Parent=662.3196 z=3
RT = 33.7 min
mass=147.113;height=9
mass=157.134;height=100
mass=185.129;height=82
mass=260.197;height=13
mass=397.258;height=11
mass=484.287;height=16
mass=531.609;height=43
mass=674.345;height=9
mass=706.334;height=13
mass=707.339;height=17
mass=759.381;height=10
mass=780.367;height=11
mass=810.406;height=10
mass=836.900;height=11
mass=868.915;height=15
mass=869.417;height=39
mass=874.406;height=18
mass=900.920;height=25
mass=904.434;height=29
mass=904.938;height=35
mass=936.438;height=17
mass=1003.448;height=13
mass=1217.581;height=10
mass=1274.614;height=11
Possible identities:
#1 IAIEM[Oxidation]HGTLEDQM[Oxidation]SHLK - very high
Modifications: oxidation on M5 and oxidation on M13
Elemental formula: C83H137N23O29S2
Calculated monoisotopic mass: 1983.9394 Da
Error: -1.2 ppm
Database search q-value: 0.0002
Precursor neutral mass: 1983.937 Da
Peak annotations:
mass=147.113;height=9 [y1+]
mass=157.134;height=100 [a2+]
mass=185.129;height=82 [b2+]
mass=260.197;height=13 [y2+]
mass=397.258;height=11 [y3+]
mass=484.287;height=16 [y4+]
mass=531.609;height=43 [?]
mass=674.345;height=9 [?]
mass=706.334;height=13 [y12++]
mass=707.339;height=17 [?]
mass=759.381;height=10 [y6+]
mass=780.367;height=11 [?]
mass=810.406;height=10 [y7-CH4SO+]
mass=836.900;height=11 [?]
mass=868.915;height=15 [y15-CH4SO++]
mass=869.417;height=39 [b8+]
mass=874.406;height=18 [y7+]
mass=900.920;height=25 [y15++]
mass=904.434;height=29 [y16-CH4SO++]
mass=904.938;height=35 [y16-CH4SO++ 13C]
mass=936.438;height=17 [y16++]
mass=1003.448;height=13 [y8+]
mass=1217.581;height=10 [y10+]
mass=1274.614;height=11 [y11+]

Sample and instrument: Organism: Xenopus laevis. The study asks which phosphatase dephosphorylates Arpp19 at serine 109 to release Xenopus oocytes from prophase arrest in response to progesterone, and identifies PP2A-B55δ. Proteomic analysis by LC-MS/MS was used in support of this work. Cleaved with trypsin. Tandem mass spectra were obtained on Q Exactive Plus.